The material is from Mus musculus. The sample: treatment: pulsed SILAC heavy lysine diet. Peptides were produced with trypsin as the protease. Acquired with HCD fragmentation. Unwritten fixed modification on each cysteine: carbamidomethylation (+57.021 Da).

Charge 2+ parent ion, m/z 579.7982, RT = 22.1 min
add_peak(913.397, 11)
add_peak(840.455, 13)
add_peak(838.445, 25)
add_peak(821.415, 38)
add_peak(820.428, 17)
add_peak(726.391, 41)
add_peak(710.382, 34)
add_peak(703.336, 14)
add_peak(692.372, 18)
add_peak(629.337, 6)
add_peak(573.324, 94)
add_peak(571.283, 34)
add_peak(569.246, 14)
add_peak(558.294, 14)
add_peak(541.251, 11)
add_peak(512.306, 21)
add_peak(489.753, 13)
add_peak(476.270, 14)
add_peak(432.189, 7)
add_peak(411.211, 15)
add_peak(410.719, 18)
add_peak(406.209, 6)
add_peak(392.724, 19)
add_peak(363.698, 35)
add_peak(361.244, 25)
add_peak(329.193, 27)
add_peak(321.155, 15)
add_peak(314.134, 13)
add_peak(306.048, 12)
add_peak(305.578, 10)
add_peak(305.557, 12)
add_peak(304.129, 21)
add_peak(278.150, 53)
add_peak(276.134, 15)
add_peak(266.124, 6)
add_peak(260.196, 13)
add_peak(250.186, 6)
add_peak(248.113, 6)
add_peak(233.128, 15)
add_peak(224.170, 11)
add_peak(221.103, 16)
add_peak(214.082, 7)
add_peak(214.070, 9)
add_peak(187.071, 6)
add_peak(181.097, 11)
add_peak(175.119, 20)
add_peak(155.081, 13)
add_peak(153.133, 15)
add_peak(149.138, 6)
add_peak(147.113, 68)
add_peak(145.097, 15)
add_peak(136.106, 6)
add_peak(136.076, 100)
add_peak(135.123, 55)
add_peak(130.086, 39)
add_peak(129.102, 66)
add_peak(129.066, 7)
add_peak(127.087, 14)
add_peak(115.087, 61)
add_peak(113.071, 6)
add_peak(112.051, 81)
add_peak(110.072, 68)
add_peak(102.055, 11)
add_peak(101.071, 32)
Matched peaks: 101.071: immonium Q; 110.072: immonium H; 129.102: y1-H2O; 130.086: y1-NH3; 136.076: immonium Y; 147.113: y1; 260.196: y2; 266.124: internal QH; 304.129: b2-NH3; 314.134: internal PDT; 321.155: b2; 361.244: y3; 410.719: y7-H2O++; 411.211: y7-NH3++; 432.189: b3-NH3; 476.270: y4; 489.753: y8-NH3++; 569.246: b4-NH3; 571.283: p-NH3++; 573.324: y5; 692.372: y6-H2O; 710.382: y6; 820.428: y7-H2O; 821.415: y7-NH3; 838.445: y7
Best candidate: YR(cit)QHPDTLK
Match confidence: 45%
Alternatives: YR(cit)QHPDTIK (confidence 45%)
Leucine and isoleucine cannot be told apart here.
Measured neutral mass: 1157.582 Da